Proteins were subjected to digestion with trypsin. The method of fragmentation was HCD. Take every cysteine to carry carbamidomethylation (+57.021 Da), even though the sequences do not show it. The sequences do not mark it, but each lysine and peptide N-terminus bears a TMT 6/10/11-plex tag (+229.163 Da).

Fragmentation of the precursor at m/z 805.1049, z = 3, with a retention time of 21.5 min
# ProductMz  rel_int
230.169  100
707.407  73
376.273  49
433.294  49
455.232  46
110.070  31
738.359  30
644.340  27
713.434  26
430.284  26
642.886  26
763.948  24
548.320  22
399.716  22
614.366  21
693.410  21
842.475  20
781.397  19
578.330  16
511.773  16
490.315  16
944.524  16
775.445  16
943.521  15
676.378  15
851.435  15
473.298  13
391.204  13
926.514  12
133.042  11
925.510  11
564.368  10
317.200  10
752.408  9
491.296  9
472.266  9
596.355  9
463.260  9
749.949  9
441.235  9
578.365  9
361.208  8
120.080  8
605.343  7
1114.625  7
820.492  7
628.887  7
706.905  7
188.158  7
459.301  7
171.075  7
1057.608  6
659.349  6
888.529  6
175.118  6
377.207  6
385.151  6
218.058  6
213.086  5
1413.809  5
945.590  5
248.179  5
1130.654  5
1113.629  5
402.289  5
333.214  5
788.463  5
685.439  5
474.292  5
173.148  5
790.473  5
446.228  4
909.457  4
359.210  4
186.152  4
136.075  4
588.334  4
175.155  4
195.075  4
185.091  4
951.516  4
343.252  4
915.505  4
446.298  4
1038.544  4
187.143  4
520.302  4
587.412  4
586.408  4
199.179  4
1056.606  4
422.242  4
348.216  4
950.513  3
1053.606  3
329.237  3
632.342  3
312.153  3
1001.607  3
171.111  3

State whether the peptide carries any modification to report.
No, nothing to report.

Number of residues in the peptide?
17 amino acid residues.

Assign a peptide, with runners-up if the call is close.
- LEGDHQLLQEGLVFDNK	firm, 99%

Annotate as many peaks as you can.
110.070  H immonium
120.080  F immonium
230.169  whole tag
343.252  b1
376.273  y1
391.204  b5++
446.228  b6-H2O++
455.232  b6++
490.315  y2
511.773  b7++
605.343  y3
632.342  b9++
644.340  b4
752.408  y4
781.397  b5
909.457  b6